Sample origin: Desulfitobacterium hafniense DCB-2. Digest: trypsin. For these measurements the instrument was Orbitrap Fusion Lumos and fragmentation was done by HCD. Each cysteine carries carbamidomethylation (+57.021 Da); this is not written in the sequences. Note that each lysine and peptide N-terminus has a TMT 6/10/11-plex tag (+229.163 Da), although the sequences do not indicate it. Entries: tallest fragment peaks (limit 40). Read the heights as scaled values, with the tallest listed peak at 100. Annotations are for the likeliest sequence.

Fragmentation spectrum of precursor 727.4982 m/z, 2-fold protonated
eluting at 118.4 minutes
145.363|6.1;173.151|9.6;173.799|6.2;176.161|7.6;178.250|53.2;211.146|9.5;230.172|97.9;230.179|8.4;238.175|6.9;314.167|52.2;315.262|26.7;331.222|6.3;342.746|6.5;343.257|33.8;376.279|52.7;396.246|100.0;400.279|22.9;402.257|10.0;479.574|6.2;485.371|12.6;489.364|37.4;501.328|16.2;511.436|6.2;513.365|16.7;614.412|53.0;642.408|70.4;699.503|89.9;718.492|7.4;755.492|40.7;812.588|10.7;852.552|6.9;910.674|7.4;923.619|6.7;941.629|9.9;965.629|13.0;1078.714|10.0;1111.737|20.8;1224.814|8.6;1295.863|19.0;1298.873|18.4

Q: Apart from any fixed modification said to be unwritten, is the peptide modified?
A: Modifications to report: none.

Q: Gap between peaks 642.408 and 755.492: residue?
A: Gap of 113.084 observed, consistent with residue mass 113.084 for leucine or isoleucine (L/I).

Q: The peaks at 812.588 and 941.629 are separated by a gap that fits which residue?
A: The spacing of 129.041 matches glutamate (E), whose residue mass is 129.043.

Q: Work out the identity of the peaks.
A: 376.279: y1; 489.364: y2; 699.503: y4; 812.588: y5; 941.629: y6; 1111.737: y8; 343.257: b1; 400.279: b2; 513.365: b3; 642.408: b4; 755.492: b5; 852.552: b6; 965.629: b7; 1078.714: b8; 923.619: y6-H2O; 315.262: a1; 485.371: a3; 614.412: a4; 718.492: precursor-H2O 2+; 211.146: int(LP); 230.172: tag ion

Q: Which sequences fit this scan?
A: IGLELPILK
P(correct): 99%

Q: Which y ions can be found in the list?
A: y1, y2, y4, y5, y6 and y8.

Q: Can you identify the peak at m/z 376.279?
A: The annotation at m/z 376.279 is y1, which stands for the last residue (K), charge 1+.